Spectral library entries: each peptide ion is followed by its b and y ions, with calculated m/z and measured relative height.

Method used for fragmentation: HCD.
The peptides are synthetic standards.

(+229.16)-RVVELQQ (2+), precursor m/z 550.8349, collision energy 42
(147.076 35) (y1) | (357.229 100) (b4 2+) | (386.271 13) (b1) | (413.771 20) (b5 2+) | (477.800 26) (b6 2+)
(485.340 5) (b2) | (584.408 8) (b3) | (713.451 61) (b4) | (826.535 20) (b5) | (954.593 7) (b6)

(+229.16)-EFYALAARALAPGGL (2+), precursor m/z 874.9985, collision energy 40
(132.102 6) (y1) | (189.123 4) (y2) | (246.145 9) (y3) | (343.198 67) (y4) | (359.213 100) (b1)
(414.235 14) (y5) | (506.281 47) (b2) | (576.324 21) (b8 2+) | (598.356 4) (y7) | (611.843 8) (b9 2+)
(668.385 12) (b10 2+) | (669.345 42) (b3) | (703.903 9) (b11 2+) | (740.382 65) (b4) | (754.457 4) (y8)
(780.940 2) (b13 2+) | (809.451 3) (b14 2+) | (825.494 12) (y9) | (853.466 44) (b5) | (896.531 16) (y10)
(924.503 27) (b6) | (995.540 12) (b7) | (1009.615 10) (y11) | (1080.652 15) (y12) | (1151.641 3) (b8)
(1222.678 3) (b9) | (1243.716 14) (y13) | (1335.762 2) (b10) | (1390.784 20) (y14)

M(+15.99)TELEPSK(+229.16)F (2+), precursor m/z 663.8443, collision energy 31
(249.090 22) (b2) | (354.218 2) (y4 2+) | (378.133 14) (b3) | (491.217 7) (b4) | (523.344 3) (y2)
(610.376 5) (y3) | (620.260 3) (b5) | (707.429 100) (y4) | (836.472 21) (y5) | (949.556 16) (y6)
(1078.598 7) (y7) | (1179.646 2) (y8)

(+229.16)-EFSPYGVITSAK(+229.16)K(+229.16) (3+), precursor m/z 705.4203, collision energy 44
(359.213 100) (b1) | (367.270 3) (y2 2+) | (376.276 49) (y1) | (402.789 5) (y3 2+) | (446.305 11) (y4 2+)
(496.829 15) (y5 2+) | (506.281 53) (b2) | (553.371 12) (y6 2+) | (593.313 82) (b3) | (602.905 2) (y7 2+)
(631.416 9) (y8 2+) | (690.366 2) (b4) | (712.948 4) (y9 2+) | (733.534 11) (y2) | (761.474 12) (y10 2+)
(804.571 8) (y3) | (804.990 4) (y11 2+) | (853.429 13) (b5) | (869.993 2) (b12 2+) | (878.524 1) (y12 2+)
(891.603 15) (y4) | (910.451 41) (b6) | (992.650 21) (y5) | (1009.519 14) (b7) | (1105.734 12) (y6)
(1122.603 3) (b8) | (1204.803 1) (y7) | (1223.651 2) (b9) | (1261.824 4) (y8) | (1521.940 2) (y10)

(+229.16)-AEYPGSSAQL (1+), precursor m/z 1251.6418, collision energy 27
(301.207 9) (b1) | (430.250 41) (b2) | (593.313 100) (b3) | (659.336 86) (y7) | (690.366 9) (b4)
(747.387 10) (b5) | (822.399 21) (y8) | (834.419 20) (b6) | (921.452 21) (b7) | (951.442 3) (y9)
(992.489 27) (b8) | (1120.547 39) (b9)

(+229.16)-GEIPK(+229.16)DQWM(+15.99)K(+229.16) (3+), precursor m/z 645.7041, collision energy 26
(376.276 5) (y1) | (416.234 10) (b2) | (492.318 5) (b5 2+) | (529.318 15) (b3) | (549.832 100) (b6 2+)
(613.861 10) (b7 2+) | (626.371 25) (b4) | (703.897 20) (y7 2+) | (706.901 10) (b8 2+) | (760.439 10) (y8 2+)
(780.418 5) (b9 2+) | (837.449 25) (y4)

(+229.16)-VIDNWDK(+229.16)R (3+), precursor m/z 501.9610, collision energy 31
(175.119 6) (y1) | (266.692 100) (y2 2+) | (324.206 2) (y3 2+) | (329.239 5) (b1) | (442.323 3) (b2)
(474.267 44) (y5 2+) | (532.377 2) (y2) | (557.350 27) (b3) | (588.322 3) (y7 2+) | (665.382 6) (b7 2+)
(671.393 6) (b4) | (857.472 1) (b5) | (972.499 24) (b6)

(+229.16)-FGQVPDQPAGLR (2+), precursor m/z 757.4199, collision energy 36
(175.119 24) (y1) | (288.203 2) (y2) | (377.239 17) (b1) | (434.260 11) (b2) | (513.314 13) (y5)
(562.319 58) (b3) | (641.373 100) (y6) | (661.387 55) (b4) | (853.453 37) (y8) | (873.467 53) (b6)
(952.521 8) (y9) | (1001.525 21) (b7) | (1080.580 5) (y10) | (1137.601 25) (y11) | (1169.615 2) (b9)
(1226.637 3) (b10)

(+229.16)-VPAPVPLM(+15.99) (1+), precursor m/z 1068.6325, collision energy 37
(166.053 16) (y1) | (279.137 12) (y2) | (329.239 100) (b1) | (376.190 68) (y3) | (426.291 14) (b2)
(475.258 3) (y4) | (497.328 51) (b3) | (572.311 6) (y5) | (594.381 9) (b4) | (693.450 24) (b5)
(740.401 2) (y7) | (903.586 2) (b7)

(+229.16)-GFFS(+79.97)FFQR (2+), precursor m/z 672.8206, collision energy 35
(175.119 100) (y1) | (287.192 21) (b1) | (303.178 22) (y2) | (434.260 21) (b2) | (450.246 19) (y3)
(581.328 25) (b3) | (597.314 37) (y4) | (1042.464 10) (b6)

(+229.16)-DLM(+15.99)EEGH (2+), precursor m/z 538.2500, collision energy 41
(156.077 100) (y1) | (213.098 45) (y2) | (342.141 7) (y3) | (345.197 17) (b1) | (458.281 14) (b2)
(605.317 10) (b3) | (734.359 10) (b4) | (863.402 10) (b5) | (920.423 14) (b6)

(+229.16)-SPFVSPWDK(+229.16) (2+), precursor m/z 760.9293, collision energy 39
(317.202 80) (b1) | (376.276 100) (y1) | (387.721 2) (y4 2+) | (414.255 5) (b2) | (431.237 7) (y5 2+)
(491.303 30) (y2) | (561.323 47) (b3) | (660.392 27) (b4) | (677.382 14) (y3) | (747.424 15) (b5)
(774.435 58) (y4) | (844.477 2) (b6) | (861.467 29) (y5) | (960.535 7) (y6) | (1030.556 1) (b7)
(1107.604 2) (y7) | (1145.583 3) (b8) | (1204.656 8) (y8)

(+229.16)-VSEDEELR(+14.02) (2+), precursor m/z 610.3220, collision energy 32
(189.135 42) (y1) | (302.219 100) (y2) | (329.239 27) (b1) | (416.271 4) (b2) | (431.261 13) (y3)
(545.313 9) (b3) | (560.304 42) (y4) | (660.340 51) (b4) | (675.331 8) (y5) | (789.383 22) (b5)
(804.373 4) (y6) | (891.405 32) (y7) | (918.425 87) (b6) | (1031.509 21) (b7)

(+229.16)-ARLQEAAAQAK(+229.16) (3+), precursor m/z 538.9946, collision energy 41
(224.160 1) (y2 2+) | (229.158 18) (b2 2+) | (285.700 3) (b3 2+) | (301.207 2) (b1) | (349.729 11) (b4 2+)
(376.276 63) (y1) | (414.250 47) (b5 2+) | (447.313 100) (y2) | (449.769 46) (b6 2+) | (457.308 7) (b2)
(485.288 58) (b7 2+) | (520.806 38) (b8 2+) | (570.393 11) (b3) | (575.371 42) (y3) | (584.835 43) (b9 2+)
(620.354 8) (b10 2+) | (646.409 41) (y4) | (698.451 4) (b4) | (717.446 23) (y5) | (788.483 17) (y6)
(827.494 16) (b5) | (898.531 9) (b6) | (917.525 6) (y7) | (969.568 15) (b7) | (1040.605 20) (b8)
(1045.584 1) (y8) | (1158.668 2) (y9) | (1168.664 11) (b9) | (1239.701 2) (b10)